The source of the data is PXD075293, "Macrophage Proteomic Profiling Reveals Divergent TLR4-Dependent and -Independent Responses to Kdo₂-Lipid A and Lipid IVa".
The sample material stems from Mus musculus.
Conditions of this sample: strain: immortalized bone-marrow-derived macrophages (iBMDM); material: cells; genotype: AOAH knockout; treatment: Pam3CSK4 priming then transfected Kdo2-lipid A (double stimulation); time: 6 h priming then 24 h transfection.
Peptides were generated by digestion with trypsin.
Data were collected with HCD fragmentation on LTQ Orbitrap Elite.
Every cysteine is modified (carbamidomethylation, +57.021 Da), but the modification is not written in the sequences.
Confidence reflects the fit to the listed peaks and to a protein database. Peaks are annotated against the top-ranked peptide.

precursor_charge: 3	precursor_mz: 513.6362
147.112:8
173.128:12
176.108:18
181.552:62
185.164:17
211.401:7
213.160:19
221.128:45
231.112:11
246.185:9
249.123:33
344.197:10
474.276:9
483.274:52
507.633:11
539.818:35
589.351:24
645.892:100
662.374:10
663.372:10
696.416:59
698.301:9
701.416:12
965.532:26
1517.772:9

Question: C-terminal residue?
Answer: Lysine (K).

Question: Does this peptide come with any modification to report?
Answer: No.

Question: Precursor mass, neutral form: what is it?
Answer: With 1.00728 as the proton mass, (m/z − 1.00728) × 3 = 1537.887 Da.

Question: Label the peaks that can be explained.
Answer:
y_1: 147.11
y_2: 246.19
y_8: 965.53
y_8^2: 483.27
y_9^2: 539.82
y_10^2: 589.35
y_11^2: 645.89
y_12^2: 696.42
b_2: 249.12
b_2-18: 231.11
b_3-18: 344.20
a_2: 221.13
prec-18^3: 507.63
internal LV-28: 185.16
internal LV: 213.16

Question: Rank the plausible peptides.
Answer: {"FTLVLPKEEVHVK": "99%"}

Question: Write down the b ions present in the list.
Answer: b2.